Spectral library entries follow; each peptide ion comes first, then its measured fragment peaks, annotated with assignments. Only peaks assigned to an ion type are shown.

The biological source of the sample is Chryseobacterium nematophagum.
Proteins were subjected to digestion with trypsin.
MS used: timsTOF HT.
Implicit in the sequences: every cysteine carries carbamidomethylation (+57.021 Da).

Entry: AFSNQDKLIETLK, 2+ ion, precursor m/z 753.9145
peak_mz: 306.1426; intensity: 4.1; ann: b3
peak_mz: 592.8220; intensity: 5.2; ann: y10-NH3(2+)
peak_mz: 603.3757; intensity: 5.8; ann: y5
peak_mz: 644.8607; intensity: 14.0; ann: y11(2+)
peak_mz: 663.2787; intensity: 5.0; ann: b6
peak_mz: 716.4559; intensity: 13.7; ann: y6
peak_mz: 718.3925; intensity: 5.6; ann: y12(2+)
peak_mz: 745.4030; intensity: 4.5; ann: p-NH3(2+)
peak_mz: 844.5480; intensity: 3.9; ann: y7
peak_mz: 1087.6514; intensity: 7.3; ann: y9
peak_mz: 1288.7118; intensity: 37.2; ann: y11
peak_mz: 1506.8112; intensity: 100.0; ann: p
Confidence: 99%